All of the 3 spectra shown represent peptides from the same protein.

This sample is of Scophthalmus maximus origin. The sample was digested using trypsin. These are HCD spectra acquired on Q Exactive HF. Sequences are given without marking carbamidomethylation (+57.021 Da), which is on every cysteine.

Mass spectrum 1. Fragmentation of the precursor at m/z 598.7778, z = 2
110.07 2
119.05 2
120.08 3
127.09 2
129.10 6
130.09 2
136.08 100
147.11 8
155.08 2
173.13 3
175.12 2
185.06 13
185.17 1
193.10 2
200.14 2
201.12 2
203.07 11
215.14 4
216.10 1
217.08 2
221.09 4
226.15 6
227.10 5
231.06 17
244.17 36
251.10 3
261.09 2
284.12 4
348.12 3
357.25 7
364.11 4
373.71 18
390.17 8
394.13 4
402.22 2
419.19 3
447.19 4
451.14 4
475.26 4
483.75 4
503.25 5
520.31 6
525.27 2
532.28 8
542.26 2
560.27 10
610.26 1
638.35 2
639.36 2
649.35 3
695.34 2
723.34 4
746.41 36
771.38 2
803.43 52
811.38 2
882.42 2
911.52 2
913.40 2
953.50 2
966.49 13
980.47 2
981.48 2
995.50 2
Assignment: DDYGPEYLPK
Match confidence: firm
Labelled peaks: 127.09 is int GP-CO, 129.10 is y1-H2O, 130.09 is y1-NH3, 136.08 is Imm-Y, 147.11 is y1, 155.08 is int GP, 193.10 is int YG-CO, 203.07 is a2, 221.09 is int YG, 226.15 is y2-H2O, 227.10 is int PE, 231.06 is b2, 244.17 is y2, 284.12 is int GPE, 357.25 is y3, 373.71 is y6(2+), 390.17 is int PEY, 394.13 is b3, 402.22 is y7(2+), 447.19 is int YGPE, 451.14 is b4, 483.75 is y8(2+), 503.25 is int PEYL, 520.31 is y4, 649.35 is y5, 746.41 is y6, 803.43 is y7, 966.49 is y8

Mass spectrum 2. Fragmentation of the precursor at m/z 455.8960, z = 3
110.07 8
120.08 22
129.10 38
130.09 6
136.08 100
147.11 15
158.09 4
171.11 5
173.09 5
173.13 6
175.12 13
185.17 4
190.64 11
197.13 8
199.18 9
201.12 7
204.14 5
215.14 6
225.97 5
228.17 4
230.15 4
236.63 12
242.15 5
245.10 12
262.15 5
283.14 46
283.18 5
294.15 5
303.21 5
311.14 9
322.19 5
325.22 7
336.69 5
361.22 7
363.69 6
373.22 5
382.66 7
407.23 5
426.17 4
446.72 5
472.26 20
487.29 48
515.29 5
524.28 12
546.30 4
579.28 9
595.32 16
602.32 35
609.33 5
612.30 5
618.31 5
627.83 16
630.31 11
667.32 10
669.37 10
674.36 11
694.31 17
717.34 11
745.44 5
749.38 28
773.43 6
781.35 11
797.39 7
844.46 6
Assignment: KVPM(+15.99)LSDGDLM(+15.99)K
Match confidence: firm
Labelled peaks: 129.10 is y1-H2O, 130.09 is y1-NH3, 147.11 is y1, 228.17 is b2, 230.15 is y2-CH4SO, 236.63 is b4(2+), 294.15 is y2, 325.22 is b3, 336.69 is b6(2+), 382.66 is y7-NH3(2+), 407.23 is y3, 472.26 is b4, 515.29 is y5-CH4SO, 579.28 is y5, 630.31 is y6-CH4SO, 694.31 is y6, 717.34 is y7-CH4SO
Probably co-isolated: YFDPSVGK [z=2] - 204.14 is y2, 311.14 is b2, 426.17 is b3, 487.29 is y5, 602.32 is y6, 749.38 is y7

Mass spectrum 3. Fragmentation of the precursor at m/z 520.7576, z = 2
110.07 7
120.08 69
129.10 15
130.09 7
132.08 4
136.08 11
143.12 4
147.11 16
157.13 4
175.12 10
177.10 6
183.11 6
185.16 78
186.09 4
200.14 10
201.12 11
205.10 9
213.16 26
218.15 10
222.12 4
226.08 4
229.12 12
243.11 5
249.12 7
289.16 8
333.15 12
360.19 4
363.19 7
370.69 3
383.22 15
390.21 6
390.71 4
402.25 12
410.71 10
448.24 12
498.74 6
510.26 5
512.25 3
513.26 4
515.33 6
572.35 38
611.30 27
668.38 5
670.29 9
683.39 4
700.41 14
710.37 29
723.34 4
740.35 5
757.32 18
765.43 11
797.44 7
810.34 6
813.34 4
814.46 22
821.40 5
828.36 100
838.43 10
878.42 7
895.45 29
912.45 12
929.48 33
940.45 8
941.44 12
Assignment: VIASCFSEK
Match confidence: firm
Labelled peaks: 120.08 is Imm-F, 129.10 is y1-H2O, 130.09 is y1-NH3, 147.11 is y1, 185.16 is a2, 213.16 is b2, 363.19 is y3, 510.26 is y4, 670.29 is y5, 757.32 is y6, 810.34 is y7-H2O, 828.36 is y7, 941.44 is y8

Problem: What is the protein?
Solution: Dehydrogenase/reductase 9 (DHRS9, A0A2U9AVC4).

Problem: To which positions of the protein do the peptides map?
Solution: VIASCFSEK (56-64), DDYGPEYLPK (236-245), KVPMLSDGDLMK (253-264).

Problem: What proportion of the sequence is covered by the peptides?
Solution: The peptides include 31 of the 318 residues of the protein (10%).